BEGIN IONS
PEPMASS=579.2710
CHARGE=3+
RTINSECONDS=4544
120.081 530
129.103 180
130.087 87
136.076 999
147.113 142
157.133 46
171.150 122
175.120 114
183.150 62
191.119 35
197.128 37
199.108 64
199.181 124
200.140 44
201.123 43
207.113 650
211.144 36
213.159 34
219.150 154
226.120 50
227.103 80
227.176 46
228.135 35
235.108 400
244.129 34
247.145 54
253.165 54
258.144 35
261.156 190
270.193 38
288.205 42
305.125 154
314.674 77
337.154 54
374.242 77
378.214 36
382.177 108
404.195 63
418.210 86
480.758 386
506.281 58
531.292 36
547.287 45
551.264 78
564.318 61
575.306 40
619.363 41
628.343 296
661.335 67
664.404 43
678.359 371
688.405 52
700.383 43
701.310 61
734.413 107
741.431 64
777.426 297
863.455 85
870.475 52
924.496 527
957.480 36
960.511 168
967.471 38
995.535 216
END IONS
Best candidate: NAEDC[Carbamidomethyl]LYELPENIR, 90%
Molecular formula: C73H114N20O27S
Calculated monoisotopic mass: 1734.7883 Da
Precursor mass error: +1.7 ppm
Intensity explained: 20%
Bond coverage: 6 of 13
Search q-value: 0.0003
Neutral mass: 1734.791 Da
Peaks accounted for:
mz,ion
136.076,imm(Y)
628.343,y5
175.120,y1
314.674,y5 2+
741.431,y6
870.475,y7
288.205,y2
270.193,y2-H2O
531.292,y4

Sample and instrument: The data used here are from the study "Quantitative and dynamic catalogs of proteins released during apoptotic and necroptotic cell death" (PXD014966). Taxon: Homo sapiens. The sample: time: 7 h; method: label-free. Proteins were subjected to digestion with trypsin. Fragmentation mode: HCD.